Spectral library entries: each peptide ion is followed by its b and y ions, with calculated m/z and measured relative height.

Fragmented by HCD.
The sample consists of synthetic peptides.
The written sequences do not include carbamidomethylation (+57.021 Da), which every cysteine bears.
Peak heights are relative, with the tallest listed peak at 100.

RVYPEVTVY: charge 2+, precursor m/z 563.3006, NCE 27
(182.081,44.0) <y1>
(256.177,1.0) <b2>
(258.650,2.0) <b4(2+)>
(281.150,34.0) <y2>
(323.171,5.0) <b5(2+)>
(372.706,6.0) <b6(2+)>
(382.197,4.0) <y3>
(419.240,17.0) <b3>
(423.229,21.0) <b7(2+)>
(472.764,1.0) <b8(2+)>
(645.336,46.0) <b5>
(707.361,2.0) <y6>
(744.404,49.0) <b6>
(845.452,100.0) <b7>
(944.520,45.0) <b8>

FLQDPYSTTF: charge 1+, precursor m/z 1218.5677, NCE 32
(166.086,4.0) <y1>
(261.160,36.0) <b2>
(267.134,19.0) <y2>
(368.182,3.0) <y3>
(389.218,18.0) <b3>
(455.214,6.0) <y4>
(504.245,51.0) <b4>
(601.298,11.0) <b5>
(618.277,4.0) <y5>
(715.330,100.0) <y6>
(764.361,22.0) <b6>
(830.357,6.0) <y7>
(851.393,15.0) <b7>
(952.441,9.0) <b8>
(1053.489,3.0) <b9>

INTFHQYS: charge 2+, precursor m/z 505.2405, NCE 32
(106.050,84.0) <y1>
(228.134,75.0) <b2>
(269.113,21.0) <y2>
(329.182,13.0) <b3>
(371.188,11.0) <b6(2+)>
(397.172,18.0) <y3>
(534.231,100.0) <y4>
(613.309,20.0) <b5>
(681.299,27.0) <y5>
(741.368,26.0) <b6>
(782.347,60.0) <y6>
(896.390,99.0) <y7>

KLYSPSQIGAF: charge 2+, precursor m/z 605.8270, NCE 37
(166.086,100.0) <y1>
(237.123,18.0) <y2>
(242.186,3.0) <b2>
(294.145,4.0) <y3>
(295.171,2.0) <b5(2+)>
(338.687,3.0) <b6(2+)>
(402.716,1.0) <b7(2+)>
(405.250,9.0) <b3>
(407.229,3.0) <y4>
(492.282,19.0) <b4>
(676.366,11.0) <b6>
(719.372,1.0) <y7>
(804.425,56.0) <b7>
(917.509,5.0) <b8>
(974.531,12.0) <b9>
(1045.568,4.0) <b10>

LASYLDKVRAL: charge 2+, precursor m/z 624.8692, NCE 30
(132.102,29.4) <y1>
(185.128,38.2) <b2>
(203.139,10.3) <y2>
(272.160,23.5) <b3>
(359.240,13.2) <y3>
(396.219,5.9) <b7(2+)>
(407.761,13.2) <y7(2+)>
(435.224,10.3) <b4>
(458.309,16.2) <y4>
(489.293,26.5) <y8(2+)>
(523.803,25.0) <b9(2+)>
(532.809,100.0) <y9(2+)>
(548.308,7.4) <b5>
(559.322,17.7) <b10(2+)>
(568.327,75.0) <y10(2+)>
(586.404,36.8) <y5>
(663.335,5.9) <b6>
(701.430,55.9) <y6>
(814.515,42.7) <y7>
(977.578,17.7) <y8>
(1064.610,33.8) <y9>
(1135.647,7.4) <y10>

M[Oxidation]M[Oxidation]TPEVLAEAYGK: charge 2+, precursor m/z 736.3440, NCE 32
(147.113,9.0) <y1>
(204.134,28.0) <y2>
(295.078,100.0) <b2>
(367.198,26.0) <y3>
(396.126,31.0) <b3>
(438.235,29.0) <y4>
(538.785,14.0) <y10(2+)>
(567.277,20.0) <y5>
(589.309,3.0) <y11(2+)>
(622.221,3.0) <b5>
(638.314,30.0) <y6>
(662.826,2.0) <y12(2+)>
(721.290,5.0) <b6>
(751.398,32.0) <y7>
(834.374,3.0) <b7>
(850.467,18.0) <y8>
(905.411,2.0) <b8>
(979.509,10.0) <y9>
(1076.562,89.0) <y10>
(1177.610,22.0) <y11>
(1324.645,1.0) <y12>

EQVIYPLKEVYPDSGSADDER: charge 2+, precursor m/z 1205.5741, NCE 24
(175.119,17.0) <y1>
(258.108,23.0) <b2>
(304.162,100.0) <y2>
(357.177,47.0) <b3>
(419.188,38.0) <y3>
(470.261,54.0) <b4>
(633.324,44.0) <b5>
(749.306,7.0) <y7>
(836.338,80.0) <y8>
(889.416,45.0) <y16(2+)>
(970.947,78.0) <y17(2+)>
(971.556,8.0) <b8>
(1027.489,32.0) <y18(2+)>
(1048.418,97.0) <y10>
(1077.023,10.0) <y19(2+)>
(1100.599,22.0) <b9>
(1141.053,25.0) <y20(2+)>
(1199.667,32.0) <b10>
(1211.481,53.0) <y11>
(1310.550,20.0) <y12>
(1362.730,32.0) <b11>
(1439.592,29.0) <y13>
(1567.687,10.0) <y14>
(1574.810,31.0) <b13>
(1777.824,66.0) <y16>
(1940.887,22.0) <y17>
(1991.960,10.0) <b18>